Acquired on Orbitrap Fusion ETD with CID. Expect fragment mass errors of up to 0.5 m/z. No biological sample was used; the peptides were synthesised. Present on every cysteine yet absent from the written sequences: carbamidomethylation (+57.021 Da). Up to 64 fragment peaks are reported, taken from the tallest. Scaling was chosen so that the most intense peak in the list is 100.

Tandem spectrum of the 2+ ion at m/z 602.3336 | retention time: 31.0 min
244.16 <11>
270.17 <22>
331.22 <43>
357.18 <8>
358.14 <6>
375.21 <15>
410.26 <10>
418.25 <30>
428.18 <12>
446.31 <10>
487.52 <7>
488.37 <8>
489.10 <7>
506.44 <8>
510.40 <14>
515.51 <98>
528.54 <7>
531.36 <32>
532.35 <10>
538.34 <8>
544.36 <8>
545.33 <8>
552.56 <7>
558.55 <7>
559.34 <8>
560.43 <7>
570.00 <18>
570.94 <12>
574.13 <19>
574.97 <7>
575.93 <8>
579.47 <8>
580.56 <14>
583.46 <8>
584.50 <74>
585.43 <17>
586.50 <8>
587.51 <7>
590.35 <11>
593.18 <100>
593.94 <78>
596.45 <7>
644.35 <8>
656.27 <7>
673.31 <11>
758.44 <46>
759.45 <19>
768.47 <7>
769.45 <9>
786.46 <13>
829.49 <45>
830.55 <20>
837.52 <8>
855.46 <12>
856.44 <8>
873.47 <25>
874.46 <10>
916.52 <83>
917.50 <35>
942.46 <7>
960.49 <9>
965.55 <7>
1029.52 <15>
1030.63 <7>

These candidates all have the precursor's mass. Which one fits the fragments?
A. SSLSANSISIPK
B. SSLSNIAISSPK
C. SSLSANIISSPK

Which one? C, SSLSANIISSPK. Matches (b and y ions) = 13 for A, 16 for B and 18 for C.

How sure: very high
Annotated peaks: y2 244.16 | b3-H2O 270.17 | y3 331.22 | b4-H2O 357.18 | b4 375.21 | y4 418.25 | b5-H2O 428.18 | b5 446.31 | y10 2+ 515.51 | y5 531.36 | y5 13C 532.35 | parent-H2O 2+ 593.18 | y6 644.35 | b7-NH3 656.27 | b7 673.31 | y7 758.44 | y7 13C 759.45 | b8-H2O 768.47 | b8-NH3 769.45 | b8 786.46 | y8 829.49 | y8 13C 830.55 | b9-H2O 855.46 | b9 873.47 | b9 13C 874.46 | y9 916.52 | y9 13C 917.50 | b10-H2O 942.46 | b10 960.49 | y10 1029.52 | y10 13C 1030.63